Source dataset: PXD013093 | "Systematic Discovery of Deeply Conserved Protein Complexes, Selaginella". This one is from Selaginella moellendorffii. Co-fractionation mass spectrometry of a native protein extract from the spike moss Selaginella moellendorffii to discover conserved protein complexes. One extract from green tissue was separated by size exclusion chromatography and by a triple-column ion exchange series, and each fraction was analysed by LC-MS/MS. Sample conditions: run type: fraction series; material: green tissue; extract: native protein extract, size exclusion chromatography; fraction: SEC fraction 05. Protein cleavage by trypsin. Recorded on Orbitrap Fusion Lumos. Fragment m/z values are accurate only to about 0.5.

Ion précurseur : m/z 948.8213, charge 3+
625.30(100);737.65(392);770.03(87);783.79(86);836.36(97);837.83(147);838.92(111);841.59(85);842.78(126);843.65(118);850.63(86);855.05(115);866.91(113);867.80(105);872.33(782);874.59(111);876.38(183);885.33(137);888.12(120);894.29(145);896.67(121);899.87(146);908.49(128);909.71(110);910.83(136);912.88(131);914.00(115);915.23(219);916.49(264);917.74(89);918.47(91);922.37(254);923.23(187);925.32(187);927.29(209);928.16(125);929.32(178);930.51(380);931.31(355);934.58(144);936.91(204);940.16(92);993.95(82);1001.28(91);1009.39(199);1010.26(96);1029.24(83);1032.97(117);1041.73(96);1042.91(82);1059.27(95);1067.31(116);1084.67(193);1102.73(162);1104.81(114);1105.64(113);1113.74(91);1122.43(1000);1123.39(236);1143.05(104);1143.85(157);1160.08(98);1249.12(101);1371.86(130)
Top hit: SVDQTAPNTSTPTAPQPSLNPPAGLGLGR
Conf.: 90%
Not ruled out: none
Modifications: none
Elemental formula: C121H198N36O43
Calculated mass: 2843.4413 Da
Error: +0.3 ppm
Backbone bonds with an ion: 3 of 28
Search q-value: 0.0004
From protein: Ubiquitin-like domain-containing protein (SELMODRAFT_439993, D8R8R3)
Precursor neutral mass: 2843.442 Da
Identified fragments: y(15)++ (737.65), y(18)++ (872.33), y(23)++ (1122.43)